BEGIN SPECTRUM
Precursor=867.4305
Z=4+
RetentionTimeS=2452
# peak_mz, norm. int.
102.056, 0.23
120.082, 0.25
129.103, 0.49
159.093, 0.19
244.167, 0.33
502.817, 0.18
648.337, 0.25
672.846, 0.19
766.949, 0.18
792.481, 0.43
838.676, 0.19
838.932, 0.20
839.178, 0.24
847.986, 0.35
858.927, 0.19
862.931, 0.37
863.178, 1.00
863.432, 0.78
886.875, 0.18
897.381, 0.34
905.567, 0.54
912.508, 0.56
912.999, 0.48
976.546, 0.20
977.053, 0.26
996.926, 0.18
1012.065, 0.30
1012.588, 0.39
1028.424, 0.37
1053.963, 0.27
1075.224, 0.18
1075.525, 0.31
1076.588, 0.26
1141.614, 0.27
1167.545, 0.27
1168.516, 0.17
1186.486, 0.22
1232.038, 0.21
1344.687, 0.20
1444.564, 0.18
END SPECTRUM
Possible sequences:
  DTDRDFFMSAEEAKEYGIIDEVLTYRKPK, 90%
Mods: none | Molecular formula: C154H236N38O51S | Mass error: +4.8 ppm | Share of listed intensity explained: 71% | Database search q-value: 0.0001 | Source protein: ATP-dependent Clp protease proteolytic subunit (clpP, A0A1M6IYQ1) | Position in protein: 169-197
Peak identities: imm E (102.056), imm F (120.082), y1-H2O (129.103), y2 (244.167), y8²⁺ (502.817), y6 (792.481), y28⁴⁺ (838.676), y28⁴⁺ isotope (838.932), y28⁴⁺ 2nd isotope (839.178), y14²⁺ (847.986), parent-H2O⁴⁺ (862.931), parent-NH3⁴⁺ (863.178), parent-NH3⁴⁺ isotope (863.432), b15²⁺ (886.875), b7 (897.381), y7 (905.567), y15²⁺ (912.508), y16²⁺ (976.546), y16²⁺ isotope (977.053), b17²⁺ (996.926), y17²⁺ (1012.065), b8 (1028.424), y18²⁺ (1076.588), b10 (1186.486), b21²⁺ (1232.038), b12 (1444.564)

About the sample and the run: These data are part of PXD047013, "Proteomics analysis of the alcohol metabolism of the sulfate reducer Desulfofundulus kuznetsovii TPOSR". This one is from Desulfofundulus sp. TPOSR. Conditions of this sample: strain: TPOSR (DSM 110707); genome: GCF_011393055.1; material: cells; treatment: lactate (20 mM) as electron donor; time: mid-exponential phase. Enzymatic digestion was performed using trypsin. Fragment spectra were generated by HCD and measured on Orbitrap Exploris 480.